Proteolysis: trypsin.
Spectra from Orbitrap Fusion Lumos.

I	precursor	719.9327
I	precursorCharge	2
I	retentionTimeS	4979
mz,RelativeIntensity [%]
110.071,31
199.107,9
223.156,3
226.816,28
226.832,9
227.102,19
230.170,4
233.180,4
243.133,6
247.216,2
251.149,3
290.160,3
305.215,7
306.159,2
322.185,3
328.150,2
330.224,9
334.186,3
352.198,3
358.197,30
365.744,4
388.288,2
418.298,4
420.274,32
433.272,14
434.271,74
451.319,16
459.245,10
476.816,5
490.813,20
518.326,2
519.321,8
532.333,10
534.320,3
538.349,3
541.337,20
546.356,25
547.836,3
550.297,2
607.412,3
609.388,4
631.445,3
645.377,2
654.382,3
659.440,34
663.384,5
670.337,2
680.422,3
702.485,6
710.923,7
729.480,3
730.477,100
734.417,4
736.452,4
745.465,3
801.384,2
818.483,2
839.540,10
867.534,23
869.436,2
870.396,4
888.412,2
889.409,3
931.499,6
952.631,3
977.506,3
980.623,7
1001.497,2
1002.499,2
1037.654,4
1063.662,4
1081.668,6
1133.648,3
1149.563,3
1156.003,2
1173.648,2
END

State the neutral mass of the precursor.
1437.851 Da, the result of (m/z minus 1.00728) times 2.

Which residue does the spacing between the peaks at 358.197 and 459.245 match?
Taking the difference yields 101.048, in agreement with threonine (T), residue mass 101.048.

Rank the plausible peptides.
1. [TMTpro]-QILAHLTPEL, probability 99%

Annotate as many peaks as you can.
110.071 -> imm. H | 199.107 -> int(TP) | 223.156 -> int(HL-28) | 227.102 -> int(PE) | 243.133 -> y2-18 | 251.149 -> int(HL) | 305.215 -> intact tag | 322.185 -> int(LAH) | 328.150 -> int(TPE) | 334.186 -> int(HLT-18) | 352.198 -> int(HLT) | 358.197 -> y3 | 433.272 -> b1 | 434.271 -> b5(2+) | 459.245 -> y4 | 490.813 -> b6(2+) | 532.333 -> b7-18(2+) | 541.337 -> b7(2+) | 546.356 -> b2 | 631.445 -> a3 | 645.377 -> b9-18(2+) | 654.382 -> b9(2+) | 659.440 -> b3 | 702.485 -> a4 | 710.923 -> precursor-18(2+) | 730.477 -> b4 | 839.540 -> a5 | 867.534 -> b5 | 952.631 -> a6 | 980.623 -> b6 | 1063.662 -> b7-18 | 1081.668 -> b7

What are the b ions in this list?
b1, b2, b3, b4, b5, b6, b7 and b9.

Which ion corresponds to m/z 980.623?
m/z 980.623 is due to b6, that is, the first 6 residues (QILAHL), charge 1+.

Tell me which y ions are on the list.
y3 and y4.

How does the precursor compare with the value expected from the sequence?
Expected m/z 719.9331; deviation -0.5 ppm.